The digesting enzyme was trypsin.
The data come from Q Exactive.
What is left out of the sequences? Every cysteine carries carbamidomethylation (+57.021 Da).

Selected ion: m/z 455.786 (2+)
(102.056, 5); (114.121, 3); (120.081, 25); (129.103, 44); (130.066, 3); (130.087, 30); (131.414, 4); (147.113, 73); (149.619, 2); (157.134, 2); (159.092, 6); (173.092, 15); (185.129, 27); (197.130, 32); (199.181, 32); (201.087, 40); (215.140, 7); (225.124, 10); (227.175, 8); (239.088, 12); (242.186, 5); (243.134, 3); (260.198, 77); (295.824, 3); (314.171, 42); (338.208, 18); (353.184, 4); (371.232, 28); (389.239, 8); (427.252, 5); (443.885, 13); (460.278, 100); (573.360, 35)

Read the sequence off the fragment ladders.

The neutral mass of the precursor (m/z 455.786, 2+) is 909.557 Da.

For the y series, read from the C-terminus and start from water plus a proton (19.018):
y1 147.113: +128.095 = K
y2 260.198: +113.085 = L/I
y3 389.239: +129.041 = E
y4 460.278: +71.039 = A
y5 573.360: +113.082 = L/I
Taking the last y ion from MH+ leaves 337.20 = an unread stretch

b ions read from the N-terminal end; the starting point is a proton (1.007):
b 225.124: +224.117 = an unread stretch
b 338.208: +113.084 = L/I

Sequence with mass gaps: <gap 224.117>LLAELK. Leu and Ile weigh the same, so both are written L.

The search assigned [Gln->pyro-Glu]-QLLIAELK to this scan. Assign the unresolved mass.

224.117 Da is [Gln->pyro-Glu]-QL, whose residues add up to 224.116.
Peptide mass: 909.554 Da (calculated).

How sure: very strong
Peak assignments:
147.11	y1
260.20	y2
389.24	y3
460.28	y4
573.36	y5
225.12	b2
338.21	b3
129.10	y1-H2O
130.09	y1-NH3
242.19	y2-H2O
371.23	y3-H2O
197.13	a2
157.13	internal IA-CO
173.09	internal AE-CO
185.13	internal IA
199.18	internal LL-CO
201.09	internal AE
215.14	internal EL-CO
227.18	internal LL
243.13	internal EL
314.17	internal IAE
102.06	Imm-E